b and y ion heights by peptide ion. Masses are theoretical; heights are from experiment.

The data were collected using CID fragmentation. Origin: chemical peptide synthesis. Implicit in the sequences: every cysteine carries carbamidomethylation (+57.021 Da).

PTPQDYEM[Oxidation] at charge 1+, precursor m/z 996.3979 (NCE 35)
424.219 3 b4
458.159 1 y3
539.246 10 b5
573.186 3 y4
702.309 9 b6
798.297 100 y6
831.352 14 b7
899.345 2 y7

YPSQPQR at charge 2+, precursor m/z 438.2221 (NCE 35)
175.119 5 y1
261.123 31 b2
303.178 8 y2
348.155 12 b3
356.690 100 y6²⁺
400.230 74 y3
476.214 13 b4
528.289 11 y4
615.321 52 y5
701.325 3 b6
712.374 21 y6

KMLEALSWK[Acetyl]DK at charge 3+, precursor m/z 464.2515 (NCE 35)
147.113 1 y1
262.140 6 y2
287.157 1 b5²⁺
309.666 8 y4²⁺
343.699 20 b6²⁺
353.182 34 y5²⁺
373.227 2 b3
387.215 21 b7²⁺
409.724 7 y6²⁺
432.245 13 y3
445.243 100 y7²⁺
480.255 4 b8²⁺
502.269 3 b4
509.764 2 y8²⁺
565.307 10 b9²⁺
566.306 9 y9²⁺
573.307 30 b5
618.325 20 y4
622.821 12 b10²⁺
631.826 2 y10²⁺
686.391 20 b6
705.357 33 y5
773.423 4 b7

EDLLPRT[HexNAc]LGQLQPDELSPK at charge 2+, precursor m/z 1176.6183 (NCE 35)
331.198 1 y3
444.282 4 y4
573.324 17 y5
688.351 1 y6
724.399 3 b6
785.404 32 y7
913.463 3 y8
941.499 15 y15²⁺
998.042 3 y16²⁺
1011.523 1 b16²⁺
1026.547 4 y9
1028.526 2 b7
1055.039 100 b17²⁺
1103.566 2 b18²⁺
1112.097 5 y18²⁺
1141.610 4 b8
1154.605 3 y10
1198.631 1 b9
1211.627 4 y11
1324.711 4 y12
1326.690 4 b10
1439.774 7 b11
1567.833 32 b12
1779.912 18 b14
1881.992 4 y15
1908.955 6 b15

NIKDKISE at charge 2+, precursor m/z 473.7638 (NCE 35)
148.060 6 y1
228.134 15 b2
235.092 31 y2
236.132 2 b4²⁺
348.177 7 y3
356.229 3 b3
356.721 3 b6²⁺
360.200 16 y6²⁺
400.237 12 b7²⁺
416.742 23 y7²⁺
591.298 31 y5
599.351 9 b5
712.435 27 b6
719.393 100 y6
799.467 4 b7
832.477 3 y7

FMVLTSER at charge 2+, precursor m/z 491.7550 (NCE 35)
175.119 3 y1
279.116 47 b2
304.162 3 y2
352.701 3 y6²⁺
378.185 32 b3
391.194 11 y3
592.316 6 b5
605.325 51 y5
679.348 1 b6
704.394 100 y6
835.434 3 y7

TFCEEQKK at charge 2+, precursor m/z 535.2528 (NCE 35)
249.123 9 b2
275.208 6 y2
331.179 2 y5²⁺
403.266 16 y3
409.154 4 b3
411.195 41 y6²⁺
462.200 5 b7²⁺
484.729 46 y7²⁺
661.352 19 y5
667.239 4 b5
795.298 5 b6
821.382 100 y6
923.393 6 b7
968.451 1 y7

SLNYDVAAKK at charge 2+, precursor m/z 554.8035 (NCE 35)
201.123 12 b2
275.208 5 y2
315.166 10 b3
316.192 2 y6²⁺
346.245 5 y3
397.724 6 y7²⁺
417.282 15 y4
454.745 100 y8²⁺
478.230 8 b4
481.751 7 b9²⁺
511.287 23 y9²⁺
516.350 44 y5
593.257 19 b5
631.377 39 y6
692.325 4 b6
763.362 3 b7
794.441 37 y7
834.399 12 b8
908.484 77 y8
962.494 16 b9

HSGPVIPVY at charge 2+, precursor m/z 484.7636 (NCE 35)
182.081 9 y1
344.692 12 b7²⁺
378.202 85 y3
379.172 15 b4
394.227 18 b8²⁺
478.241 2 b5
491.286 1 y4
591.325 100 b6
787.446 23 b8

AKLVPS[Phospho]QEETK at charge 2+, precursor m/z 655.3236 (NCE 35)
200.139 5 b2
248.160 6 y2
313.223 7 b3
377.203 2 y3
412.292 80 b4
449.681 2 y7²⁺
506.246 2 y4
509.345 5 b5
555.758 1 y9²⁺
582.271 1 b10²⁺
619.805 3 y10²⁺
634.304 13 y5
801.303 26 y6
804.402 2 b7
898.355 100 y7
933.444 2 b8
997.424 8 y8
1062.487 6 b9
1110.508 8 y9
1163.534 1 b10